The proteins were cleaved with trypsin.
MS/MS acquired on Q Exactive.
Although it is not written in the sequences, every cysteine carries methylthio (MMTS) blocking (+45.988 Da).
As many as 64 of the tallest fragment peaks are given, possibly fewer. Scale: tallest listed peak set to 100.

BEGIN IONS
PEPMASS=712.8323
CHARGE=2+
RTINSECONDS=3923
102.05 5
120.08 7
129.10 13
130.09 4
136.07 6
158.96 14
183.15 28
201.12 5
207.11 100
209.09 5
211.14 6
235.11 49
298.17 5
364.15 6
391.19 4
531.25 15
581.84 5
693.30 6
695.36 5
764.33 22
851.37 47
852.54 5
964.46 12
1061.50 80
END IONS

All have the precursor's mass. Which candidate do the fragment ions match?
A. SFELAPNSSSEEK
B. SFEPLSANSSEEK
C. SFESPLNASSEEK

Result: B, SFEPLSANSSEEK.

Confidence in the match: very high
Assigned peaks: {"a2": 207.11, "y10": 1061.50, "b2": 235.11, "y8": 851.37, "internal PL-CO": 183.15, "y7": 764.33, "y10^2": 531.25, "y1-H2O": 129.10, "y9": 964.46, "imm. F": 120.08, "internal PL": 211.14, "y6": 693.30, "b3": 364.15, "internal PLS": 298.17, "internal LS": 201.12, "imm. E": 102.05, "y1-NH3": 130.09}